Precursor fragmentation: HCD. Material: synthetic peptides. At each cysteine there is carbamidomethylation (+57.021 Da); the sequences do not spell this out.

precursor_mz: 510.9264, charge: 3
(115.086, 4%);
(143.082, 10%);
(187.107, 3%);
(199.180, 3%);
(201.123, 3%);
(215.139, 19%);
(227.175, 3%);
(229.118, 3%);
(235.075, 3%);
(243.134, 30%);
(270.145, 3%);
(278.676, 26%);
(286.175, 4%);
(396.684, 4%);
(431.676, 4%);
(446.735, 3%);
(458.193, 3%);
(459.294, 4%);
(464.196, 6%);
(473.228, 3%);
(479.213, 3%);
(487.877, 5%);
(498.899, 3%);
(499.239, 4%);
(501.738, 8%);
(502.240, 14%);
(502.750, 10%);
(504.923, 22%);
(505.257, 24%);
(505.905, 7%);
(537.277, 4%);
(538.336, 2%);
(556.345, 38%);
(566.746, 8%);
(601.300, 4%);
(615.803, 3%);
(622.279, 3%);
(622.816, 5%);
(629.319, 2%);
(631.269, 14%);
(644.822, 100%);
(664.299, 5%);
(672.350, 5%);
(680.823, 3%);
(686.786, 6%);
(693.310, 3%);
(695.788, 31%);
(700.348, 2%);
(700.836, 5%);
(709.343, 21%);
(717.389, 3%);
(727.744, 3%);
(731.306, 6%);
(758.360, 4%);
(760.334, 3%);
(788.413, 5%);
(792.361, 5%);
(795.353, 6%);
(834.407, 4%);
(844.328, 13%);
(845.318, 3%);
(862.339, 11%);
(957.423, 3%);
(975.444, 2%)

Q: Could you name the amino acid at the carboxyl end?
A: K, lysine.

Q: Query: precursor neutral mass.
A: Computed: 1529.757 Da. Method: (m/z − 1.00728) × 3.

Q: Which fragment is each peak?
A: 459.294 -> y4 | 556.345 -> y5 | 278.676 -> y5++ | 537.277 -> y10++ | 601.300 -> y11++ | 644.822 -> y12++ | 709.343 -> y13++ | 473.228 -> y13+++ | 243.134 -> b2 | 862.339 -> b8 | 538.336 -> y5-H2O | 700.836 -> y13-NH3++ | 844.328 -> b8-H2O | 845.318 -> b8-NH3 | 957.423 -> b9-H2O | 215.139 -> a2 | 504.923 -> parent-H2O+++ | 201.123 -> int SI | 505.257 -> parent-H2O+++ M+1

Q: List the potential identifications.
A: LESQDSDSIPPSKK (99%)